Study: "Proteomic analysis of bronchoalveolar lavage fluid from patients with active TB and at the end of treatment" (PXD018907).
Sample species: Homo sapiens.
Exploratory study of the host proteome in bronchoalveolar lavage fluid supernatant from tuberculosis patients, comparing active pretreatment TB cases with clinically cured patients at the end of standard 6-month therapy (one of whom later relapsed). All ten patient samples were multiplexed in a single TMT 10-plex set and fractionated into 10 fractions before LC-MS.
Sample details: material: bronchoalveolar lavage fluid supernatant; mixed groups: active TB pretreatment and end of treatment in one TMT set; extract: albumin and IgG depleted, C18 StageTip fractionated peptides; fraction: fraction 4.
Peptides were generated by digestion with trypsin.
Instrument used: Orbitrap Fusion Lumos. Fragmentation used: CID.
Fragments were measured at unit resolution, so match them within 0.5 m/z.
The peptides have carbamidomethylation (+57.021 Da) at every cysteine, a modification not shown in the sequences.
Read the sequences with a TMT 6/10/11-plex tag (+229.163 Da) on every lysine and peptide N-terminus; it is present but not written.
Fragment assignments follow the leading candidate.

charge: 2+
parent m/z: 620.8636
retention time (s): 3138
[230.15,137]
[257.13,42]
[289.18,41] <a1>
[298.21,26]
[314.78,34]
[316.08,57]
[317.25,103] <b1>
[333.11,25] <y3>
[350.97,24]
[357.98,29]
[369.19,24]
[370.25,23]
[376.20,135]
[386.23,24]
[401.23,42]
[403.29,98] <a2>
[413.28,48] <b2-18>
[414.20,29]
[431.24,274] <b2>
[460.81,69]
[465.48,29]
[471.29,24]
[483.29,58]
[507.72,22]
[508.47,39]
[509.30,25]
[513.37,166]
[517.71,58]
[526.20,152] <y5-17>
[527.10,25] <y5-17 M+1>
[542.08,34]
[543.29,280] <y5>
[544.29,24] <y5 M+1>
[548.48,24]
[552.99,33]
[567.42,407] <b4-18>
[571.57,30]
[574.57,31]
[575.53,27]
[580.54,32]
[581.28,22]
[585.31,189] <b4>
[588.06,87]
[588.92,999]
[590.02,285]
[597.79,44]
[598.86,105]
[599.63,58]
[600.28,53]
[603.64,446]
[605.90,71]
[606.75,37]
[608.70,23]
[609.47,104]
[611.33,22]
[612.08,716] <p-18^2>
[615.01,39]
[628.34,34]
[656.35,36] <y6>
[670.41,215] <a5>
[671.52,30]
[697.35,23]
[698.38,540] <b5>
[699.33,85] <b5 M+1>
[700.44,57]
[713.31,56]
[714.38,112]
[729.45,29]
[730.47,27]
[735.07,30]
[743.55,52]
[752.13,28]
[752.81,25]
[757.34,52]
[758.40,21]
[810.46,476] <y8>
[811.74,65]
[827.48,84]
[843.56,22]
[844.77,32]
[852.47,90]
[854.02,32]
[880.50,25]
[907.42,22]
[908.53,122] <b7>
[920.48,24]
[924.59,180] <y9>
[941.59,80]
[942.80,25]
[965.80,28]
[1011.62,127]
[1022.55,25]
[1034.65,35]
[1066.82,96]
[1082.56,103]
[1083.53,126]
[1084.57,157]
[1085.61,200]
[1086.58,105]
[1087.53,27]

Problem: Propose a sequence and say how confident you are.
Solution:
1) SNPGIPIGTR, 0.99

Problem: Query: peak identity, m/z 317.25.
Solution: At m/z 317.25 the ion is b1, which denotes the first residue (S), charge 1+.

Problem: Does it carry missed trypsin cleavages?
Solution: Zero.

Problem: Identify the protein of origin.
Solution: Complement factor B (CFB, P00751), residues 166 to 175.

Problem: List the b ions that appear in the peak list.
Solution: b1, b2, b4, b5 and b7.